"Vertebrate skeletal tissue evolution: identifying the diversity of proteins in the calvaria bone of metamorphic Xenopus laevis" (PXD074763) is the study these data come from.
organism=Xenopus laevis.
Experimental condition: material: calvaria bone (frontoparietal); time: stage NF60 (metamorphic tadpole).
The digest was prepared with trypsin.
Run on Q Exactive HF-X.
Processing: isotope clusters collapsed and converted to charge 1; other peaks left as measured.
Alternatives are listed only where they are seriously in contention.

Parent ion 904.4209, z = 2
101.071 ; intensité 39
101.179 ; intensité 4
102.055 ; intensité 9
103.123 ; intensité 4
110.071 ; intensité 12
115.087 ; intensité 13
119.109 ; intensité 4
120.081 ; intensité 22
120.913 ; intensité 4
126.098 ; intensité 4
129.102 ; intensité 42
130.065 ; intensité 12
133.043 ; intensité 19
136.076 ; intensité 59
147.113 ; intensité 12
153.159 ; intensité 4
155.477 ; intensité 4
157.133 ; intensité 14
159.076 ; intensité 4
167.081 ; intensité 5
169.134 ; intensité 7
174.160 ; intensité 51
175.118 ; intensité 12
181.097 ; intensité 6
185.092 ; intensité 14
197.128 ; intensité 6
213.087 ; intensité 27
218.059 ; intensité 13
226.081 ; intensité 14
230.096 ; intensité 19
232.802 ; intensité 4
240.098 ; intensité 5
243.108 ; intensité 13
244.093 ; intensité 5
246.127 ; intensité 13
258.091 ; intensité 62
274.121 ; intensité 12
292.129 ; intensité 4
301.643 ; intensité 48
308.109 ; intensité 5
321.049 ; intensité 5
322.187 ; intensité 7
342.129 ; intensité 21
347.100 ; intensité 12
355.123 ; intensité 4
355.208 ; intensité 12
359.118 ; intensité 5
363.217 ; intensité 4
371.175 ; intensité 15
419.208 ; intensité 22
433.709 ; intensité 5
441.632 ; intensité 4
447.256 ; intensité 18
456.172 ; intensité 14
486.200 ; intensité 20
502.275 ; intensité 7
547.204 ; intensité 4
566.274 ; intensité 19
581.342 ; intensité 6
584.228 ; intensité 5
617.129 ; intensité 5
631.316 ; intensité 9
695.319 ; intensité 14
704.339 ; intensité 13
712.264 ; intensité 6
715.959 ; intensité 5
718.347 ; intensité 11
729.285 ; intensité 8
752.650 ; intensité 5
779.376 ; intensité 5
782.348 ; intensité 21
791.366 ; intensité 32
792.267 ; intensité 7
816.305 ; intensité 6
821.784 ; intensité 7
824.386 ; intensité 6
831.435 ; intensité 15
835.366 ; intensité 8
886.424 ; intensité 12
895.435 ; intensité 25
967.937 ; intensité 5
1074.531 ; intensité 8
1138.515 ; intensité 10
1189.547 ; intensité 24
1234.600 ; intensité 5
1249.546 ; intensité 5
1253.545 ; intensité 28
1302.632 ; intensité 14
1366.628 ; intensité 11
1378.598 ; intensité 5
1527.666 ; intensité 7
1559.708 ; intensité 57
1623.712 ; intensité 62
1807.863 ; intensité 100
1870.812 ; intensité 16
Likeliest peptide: IAPC(cam)LDNELSEFPM(ox)R (prob. 70%); or IAPC(cam)LDNELSEFP(ox)MR (prob. 25%)
Positional isomers that this scan does not fully resolve.
Measured neutral mass: 1806.827 Da
Matched peaks for the leading candidate: 175.12 y1, 419.21 y3, 566.27 y4, 695.32 y5, 782.35 y6, 895.44 y7, 1138.52 y9, 1253.55 y10, 1366.63 y11, 1623.71 y13, 355.21 y3-64, 502.28 y4-64, 631.32 y5-64, 718.35 y6-64, 831.44 y7-64, 1189.55 y10-64, 1302.63 y11-64, 1559.71 y13-64, 157.13 a2, 102.06 imm(E), 120.08 imm(F), 133.04 imm(C(cam))